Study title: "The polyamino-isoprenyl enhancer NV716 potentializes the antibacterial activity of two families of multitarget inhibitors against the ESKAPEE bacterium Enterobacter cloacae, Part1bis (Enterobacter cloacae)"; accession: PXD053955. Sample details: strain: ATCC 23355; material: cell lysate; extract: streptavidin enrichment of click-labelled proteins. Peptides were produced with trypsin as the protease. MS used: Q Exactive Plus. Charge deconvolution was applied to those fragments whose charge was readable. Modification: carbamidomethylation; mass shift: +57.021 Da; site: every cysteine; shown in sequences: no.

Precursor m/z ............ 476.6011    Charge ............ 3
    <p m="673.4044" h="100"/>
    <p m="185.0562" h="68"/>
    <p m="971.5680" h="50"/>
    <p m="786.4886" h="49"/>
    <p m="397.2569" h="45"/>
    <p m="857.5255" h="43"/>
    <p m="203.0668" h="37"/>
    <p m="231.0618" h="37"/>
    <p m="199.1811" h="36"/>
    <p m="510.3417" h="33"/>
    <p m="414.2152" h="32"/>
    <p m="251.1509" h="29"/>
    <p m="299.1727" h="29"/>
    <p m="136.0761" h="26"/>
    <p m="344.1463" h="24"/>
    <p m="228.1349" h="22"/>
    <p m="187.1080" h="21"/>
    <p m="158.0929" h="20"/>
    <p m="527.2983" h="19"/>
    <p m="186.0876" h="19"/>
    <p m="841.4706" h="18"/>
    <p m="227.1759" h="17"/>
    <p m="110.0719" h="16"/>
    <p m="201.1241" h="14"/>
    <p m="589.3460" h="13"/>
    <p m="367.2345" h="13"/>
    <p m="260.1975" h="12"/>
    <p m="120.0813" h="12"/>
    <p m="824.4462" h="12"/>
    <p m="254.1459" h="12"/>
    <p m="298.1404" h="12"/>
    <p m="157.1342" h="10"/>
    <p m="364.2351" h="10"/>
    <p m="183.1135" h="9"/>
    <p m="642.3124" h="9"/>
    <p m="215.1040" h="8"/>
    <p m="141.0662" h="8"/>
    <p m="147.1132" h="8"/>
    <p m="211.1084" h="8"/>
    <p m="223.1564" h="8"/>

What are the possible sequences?
DDLLNALYLHLK (prob. 99%)

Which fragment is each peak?
mz,ion
147.11,y1
260.20,y2
397.26,y3
510.34,y4
673.40,y5
786.49,y6
857.53,y7
971.57,y8
231.06,b2
344.15,b3
642.31,b6
203.07,a2
158.09,internal NA-CO
186.09,internal NA
199.18,internal LL-CO
223.16,internal LH-CO
227.18,internal LL
228.13,internal LN
251.15,internal LH
299.17,internal LNA
364.24,internal LHL
414.22,internal YLH
527.30,internal LYLH
110.07,Imm-H
136.08,Imm-Y

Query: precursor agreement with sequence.
Theoretical m/z = 476.6013, thus error = -0.4 ppm.

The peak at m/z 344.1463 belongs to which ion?
At m/z 344.1463 the ion is b3, which denotes the first 3 residues (DDL), charge 1+.